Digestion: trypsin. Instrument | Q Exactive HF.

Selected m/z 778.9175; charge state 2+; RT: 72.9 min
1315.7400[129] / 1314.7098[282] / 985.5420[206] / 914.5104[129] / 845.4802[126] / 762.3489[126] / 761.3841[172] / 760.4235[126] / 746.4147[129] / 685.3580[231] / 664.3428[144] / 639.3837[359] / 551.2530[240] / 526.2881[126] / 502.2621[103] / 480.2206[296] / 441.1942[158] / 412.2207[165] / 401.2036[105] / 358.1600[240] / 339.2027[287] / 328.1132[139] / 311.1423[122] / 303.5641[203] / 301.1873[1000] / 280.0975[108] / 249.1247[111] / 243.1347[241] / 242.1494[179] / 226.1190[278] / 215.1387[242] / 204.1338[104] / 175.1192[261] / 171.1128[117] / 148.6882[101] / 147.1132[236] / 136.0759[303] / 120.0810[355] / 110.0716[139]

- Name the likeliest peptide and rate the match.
  LEDTLAQFPLQPGK, 99%

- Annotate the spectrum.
  imm. F = 120.0810, y1 = 147.1132, y2 = 204.1338, a2 = 215.1387, int QP = 226.1190, int LQ = 242.1494, b2 = 243.1347, y3 = 301.1873, int PLQ = 339.2027, b3 = 358.1600, int DTLA = 401.2036, y4-NH3 = 412.2207, b4-H2O = 441.1942, y6 = 639.3837, y8 = 914.5104, y9 = 985.5420, y12 = 1314.7098

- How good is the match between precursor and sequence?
  Using the theoretical m/z of 778.9196, one obtains an error of -2.7 ppm.

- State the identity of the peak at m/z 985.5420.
  m/z 985.5420 corresponds to y9, i.e. the last 9 residues (AQFPLQPGK), charge 1+.

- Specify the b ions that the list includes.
  b2 and b3.

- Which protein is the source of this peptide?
  Trafficking protein particle complex subunit 9 (TRAPPC9, Q32PH0), residues 762 to 775.